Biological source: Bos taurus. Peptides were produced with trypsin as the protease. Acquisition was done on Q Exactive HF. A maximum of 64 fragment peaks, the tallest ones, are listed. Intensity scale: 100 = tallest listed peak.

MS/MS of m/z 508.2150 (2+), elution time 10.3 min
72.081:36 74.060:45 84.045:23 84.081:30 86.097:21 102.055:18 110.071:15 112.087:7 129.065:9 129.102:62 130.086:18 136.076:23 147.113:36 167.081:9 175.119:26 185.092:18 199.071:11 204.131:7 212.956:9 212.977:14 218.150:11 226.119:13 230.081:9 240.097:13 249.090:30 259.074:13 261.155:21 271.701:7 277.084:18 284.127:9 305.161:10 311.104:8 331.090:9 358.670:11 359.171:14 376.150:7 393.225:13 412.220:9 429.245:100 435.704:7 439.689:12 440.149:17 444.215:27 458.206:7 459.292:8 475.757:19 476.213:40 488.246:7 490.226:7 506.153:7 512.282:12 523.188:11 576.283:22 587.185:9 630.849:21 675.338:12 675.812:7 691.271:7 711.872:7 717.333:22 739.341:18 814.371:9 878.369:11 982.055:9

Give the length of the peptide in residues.
Peptide length = 8 residues.

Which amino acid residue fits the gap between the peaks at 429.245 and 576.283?
The gap comes to 147.038. The residue that fits is methionine (M) with oxidation, residue mass 147.035.

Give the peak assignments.
ion	m/z
y1 +K	147.113
y2 +N	261.155
y4 +PA	429.245
y5 +M(+15.99)	576.283
y6 +Y	739.341
b2 +M(+15.99)E	277.084
b3 +Y	440.149
b4 +M(+15.99)	587.185
y1-H2O	129.102
y1-NH3	130.086
y4-NH3	412.220
y5-CH4SO	512.282
b2-H2O	259.074
b3-CH4SO	376.150
b4-CH4SO	523.188
b6-CH4SO	691.271
a2	249.090
p-CH4SO++	476.213
immonium E-H2O	84.045
immonium K-NH3	84.081
immonium E	102.055
immonium Y	136.076

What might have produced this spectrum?
1) M(+15.99)EYM(+15.99)PANK (firm)